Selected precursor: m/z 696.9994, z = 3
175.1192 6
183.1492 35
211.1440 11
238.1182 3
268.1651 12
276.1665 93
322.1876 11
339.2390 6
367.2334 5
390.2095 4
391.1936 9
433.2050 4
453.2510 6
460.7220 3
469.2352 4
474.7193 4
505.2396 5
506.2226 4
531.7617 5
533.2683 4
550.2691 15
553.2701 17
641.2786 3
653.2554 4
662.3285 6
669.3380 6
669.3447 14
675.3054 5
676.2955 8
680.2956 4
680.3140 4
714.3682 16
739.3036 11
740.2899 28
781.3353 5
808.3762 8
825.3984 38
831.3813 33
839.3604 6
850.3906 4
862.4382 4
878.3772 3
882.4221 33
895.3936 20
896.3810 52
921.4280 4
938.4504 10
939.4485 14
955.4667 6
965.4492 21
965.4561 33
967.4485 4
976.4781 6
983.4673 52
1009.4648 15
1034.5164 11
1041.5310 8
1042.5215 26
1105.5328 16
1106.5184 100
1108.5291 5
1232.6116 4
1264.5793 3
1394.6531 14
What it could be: {"AIHGGNFQGTPIGVSM(ox)DN(deam)TR": 0.99}
Modified residues: oxidation on M16 and deamidation on N18 | Elemental formula: C87H137N27O31S | Error: +3.3 ppm | Bond coverage: 14 of 19 | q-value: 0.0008
Peak annotations: 175.1192 is y1, 183.1492 is PI-CO internal, 211.1440 is PI internal, 268.1651 is PIG internal, 276.1665 is y2, 322.1876 is b3, 367.2334 is PIGV internal, 391.1936 is y3, 433.2050 is b9-NH3++, 505.2396 is y9++, 506.2226 is y4, 531.7617 is b11-H2O++, 550.2691 is b6, 653.2554 is y5, 680.3140 is b7-NH3, 740.2899 is y6, 808.3762 is b8-NH3, 825.3984 is b8, 839.3604 is y7, 878.3772 is y8-H2O, 882.4221 is b9, 896.3810 is y8, 965.4561 is b10-H2O, 983.4673 is b10, 1009.4648 is y9, 1042.5215 is y10-CH4SO, 1106.5184 is y10, 1232.6116 is b13-H2O, 1264.5793 is y12

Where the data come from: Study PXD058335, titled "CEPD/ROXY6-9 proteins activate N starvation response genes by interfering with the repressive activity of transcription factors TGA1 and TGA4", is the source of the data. The sample material stems from Arabidopsis thaliana. Roots labeled with 150 µM biotin for 1 h; streptavidin bead enrichment of biotinylated proteins, SDS-PAGE in-gel trypsin digest, C18 StageTip cleanup; nanoLC-MS/MS on Q Exactive HF, DDA top10 HCD. Recorded for this sample: strain: Col-0; material: root; treatment: biotin 150 µM, 1 h; extract: streptavidin pull-down of biotinylated proteins. Protease for the digest: trypsin. Spectra from Q Exactive HF. Multiply charged fragments may be listed at their singly charged m/z, since the data were charge-deconvoluted.